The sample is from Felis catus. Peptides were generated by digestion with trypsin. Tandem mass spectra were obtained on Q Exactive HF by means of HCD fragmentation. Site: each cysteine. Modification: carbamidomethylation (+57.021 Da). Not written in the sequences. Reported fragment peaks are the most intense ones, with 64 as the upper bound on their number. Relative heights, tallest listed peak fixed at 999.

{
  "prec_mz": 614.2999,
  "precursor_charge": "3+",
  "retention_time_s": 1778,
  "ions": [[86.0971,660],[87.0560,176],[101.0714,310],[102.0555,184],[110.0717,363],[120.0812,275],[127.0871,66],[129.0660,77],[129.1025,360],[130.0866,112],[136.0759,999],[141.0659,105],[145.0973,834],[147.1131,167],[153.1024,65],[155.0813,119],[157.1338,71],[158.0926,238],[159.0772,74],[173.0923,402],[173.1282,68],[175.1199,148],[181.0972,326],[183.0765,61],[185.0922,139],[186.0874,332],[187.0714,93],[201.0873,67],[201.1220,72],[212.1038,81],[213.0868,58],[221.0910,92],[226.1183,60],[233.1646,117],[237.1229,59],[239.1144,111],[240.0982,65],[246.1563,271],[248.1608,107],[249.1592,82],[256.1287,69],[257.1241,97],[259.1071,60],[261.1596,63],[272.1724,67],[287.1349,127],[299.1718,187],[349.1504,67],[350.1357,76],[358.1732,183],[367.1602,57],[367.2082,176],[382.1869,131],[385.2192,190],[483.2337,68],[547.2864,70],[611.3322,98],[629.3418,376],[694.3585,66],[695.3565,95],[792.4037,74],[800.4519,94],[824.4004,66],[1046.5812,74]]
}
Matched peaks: 147.1131 = y1; 248.1608 = y2; 385.2192 = y3; 629.3418 = y5; 792.4037 = y6; 173.0923 = b2; 287.1349 = b3; 358.1732 = b4; 129.1025 = y1-H2O; 130.0866 = y1-NH3; 367.2082 = y3-H2O; 611.3322 = y5-H2O; 155.0813 = b2-H2O; 145.0973 = a2; 158.0926 = internal AN-CO; 159.0772 = internal GE-CO; 186.0874 = internal AN; 187.0714 = internal GE; 221.0910 = internal YG; 239.1144 = internal HT; 257.1241 = internal ANA; 299.1718 = internal NAI; 350.1357 = internal YGE; 382.1869 = internal PFH; 483.2337 = internal PFHT; 86.0971 = L/I immonium; 87.0560 = N immonium; 101.0714 = Q immonium; 102.0555 = E immonium; 110.0717 = H immonium; 120.0812 = F immonium; 136.0759 = Y immonium
Possible sequences:
1. TANAIYGEQTYPFHTK (0.99)
Error: -0.7 ppm; Explained intensity: 73%; Cleavages seen: 8 of 15; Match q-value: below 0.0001; Protein match: Serpin B10 (SERPINB10, A0ABI7X796)